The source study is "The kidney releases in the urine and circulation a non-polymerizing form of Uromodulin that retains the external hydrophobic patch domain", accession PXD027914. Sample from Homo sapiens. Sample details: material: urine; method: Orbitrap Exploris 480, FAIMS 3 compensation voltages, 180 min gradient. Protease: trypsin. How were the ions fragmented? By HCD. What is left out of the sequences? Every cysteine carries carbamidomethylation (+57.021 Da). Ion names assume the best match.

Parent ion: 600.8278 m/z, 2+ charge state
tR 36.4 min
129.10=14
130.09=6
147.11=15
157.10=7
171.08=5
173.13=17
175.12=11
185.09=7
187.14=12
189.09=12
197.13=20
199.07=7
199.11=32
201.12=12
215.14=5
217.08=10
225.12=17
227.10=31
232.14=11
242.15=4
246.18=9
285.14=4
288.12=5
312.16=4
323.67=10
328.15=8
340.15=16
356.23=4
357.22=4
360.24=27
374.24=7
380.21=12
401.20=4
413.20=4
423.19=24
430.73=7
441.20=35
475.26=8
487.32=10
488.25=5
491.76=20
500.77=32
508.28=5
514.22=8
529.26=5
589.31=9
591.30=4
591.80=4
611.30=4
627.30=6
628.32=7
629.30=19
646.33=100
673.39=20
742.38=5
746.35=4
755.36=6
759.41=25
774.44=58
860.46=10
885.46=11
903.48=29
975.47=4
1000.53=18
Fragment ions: 147.11 -> y1+; 246.18 -> y2+; 374.24 -> y3+; 487.32 -> y4+; 673.39 -> y6+; 774.44 -> y7+; 903.48 -> y8+; 1000.53 -> y9+; 500.77 -> y9++; 201.12 -> b2+; 129.10 -> y1-H2O+; 130.09 -> y1-NH3+; 356.23 -> y3-H2O+; 357.22 -> y3-NH3+; 885.46 -> y8-H2O+; 491.76 -> y9-H2O++; 173.13 -> a2+; 288.12 -> internal ETG; 328.15 -> internal PET; 401.20 -> internal TGEI; 514.22 -> internal PETGE; 627.30 -> internal PETGEI
Candidate sequences:
1) ISPETGEIQVK: 0.99
Theoretical neutral mass: 1199.6398 Da
Cleavages seen: 8 of 10
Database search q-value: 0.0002
Protein: Protocadherin-1 (PCDH1, Q08174)
Residues: 557-567
Cleavage: one end was not made by the enzyme